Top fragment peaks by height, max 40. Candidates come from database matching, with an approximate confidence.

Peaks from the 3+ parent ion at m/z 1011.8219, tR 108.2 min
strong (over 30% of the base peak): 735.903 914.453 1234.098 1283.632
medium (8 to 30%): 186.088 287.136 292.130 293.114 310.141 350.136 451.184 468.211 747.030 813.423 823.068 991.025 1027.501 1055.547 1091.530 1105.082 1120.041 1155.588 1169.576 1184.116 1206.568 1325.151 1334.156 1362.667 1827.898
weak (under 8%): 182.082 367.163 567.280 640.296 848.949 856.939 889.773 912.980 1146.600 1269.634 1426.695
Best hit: C(+39.99)VDPRHRQGPVNLLSDPEQGVEVTGQY
How sure: 30%
Ions assigned: 182.082 = y(1), 310.141 = y(2), 367.163 = y(3), 468.211 = y(4), 567.280 = y(5), 1206.568 = y(11), 813.423 = b(14)++, 856.939 = b(15)++, 1827.898 = b(16), 914.453 = b(16)++, 1027.501 = b(18)++, 1091.530 = b(19)++, 1120.041 = b(20)++, 1169.576 = b(21)++, 1234.098 = b(22)++, 1283.632 = b(23)++, 1334.156 = b(24)++, 1362.667 = b(25)++, 1426.695 = b(26)++, 292.130 = y(2)-H2O, 293.114 = y(2)-NH3, 350.136 = y(3)-NH3, 451.184 = y(4)-NH3, 1325.151 = b(24)-H2O++, 186.088 = internal QG, 287.136 = internal TGQ, 640.296 = internal PEQGVE

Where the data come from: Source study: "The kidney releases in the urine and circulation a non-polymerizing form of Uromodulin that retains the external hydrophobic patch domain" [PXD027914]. Taxonomy: Homo sapiens. The sample: method: Orbitrap Fusion Lumos, chymotrypsin digest, EThcD. The protease used was chymotrypsin. Fragmentation used: HCD.